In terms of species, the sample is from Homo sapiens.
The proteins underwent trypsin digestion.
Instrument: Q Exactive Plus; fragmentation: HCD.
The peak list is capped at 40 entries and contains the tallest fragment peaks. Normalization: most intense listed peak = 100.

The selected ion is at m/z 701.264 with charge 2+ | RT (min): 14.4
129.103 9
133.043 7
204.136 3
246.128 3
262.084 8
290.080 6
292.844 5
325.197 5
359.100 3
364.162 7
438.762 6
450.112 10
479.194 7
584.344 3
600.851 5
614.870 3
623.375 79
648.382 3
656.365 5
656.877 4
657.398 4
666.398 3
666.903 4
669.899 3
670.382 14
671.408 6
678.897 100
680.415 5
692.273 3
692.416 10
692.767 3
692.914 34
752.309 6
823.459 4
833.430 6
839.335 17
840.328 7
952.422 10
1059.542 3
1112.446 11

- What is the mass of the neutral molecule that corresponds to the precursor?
  Subtract 1.00728 from the m/z and multiply the result by 2: 1400.513 Da.

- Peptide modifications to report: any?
  Modified: yes (carbamidomethylation on C1, carbamidomethylation on C3, carbamidomethylation on C6 and carbamidomethylation on C9).

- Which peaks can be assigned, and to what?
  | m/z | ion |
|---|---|
| 129.103 | y(1)-H2O |
| 133.043 | a(1) |
| 204.136 | y(2) |
| 262.084 | a(2) |
| 290.080 | b(2) |
| 364.162 | y(3) |
| 450.112 | b(3) |
| 479.194 | y(4) |
| 692.273 | precursor-H2O^2+ |
| 692.767 | precursor-NH3^2+ |
| 752.309 | y(6) |
| 839.335 | y(7) |
| 952.422 | y(8) |
| 1112.446 | y(9) |

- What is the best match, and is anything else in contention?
  C(+57.02)EC(+57.02)LSC(+57.02)IDC(+57.02)GK
Match confidence: 99%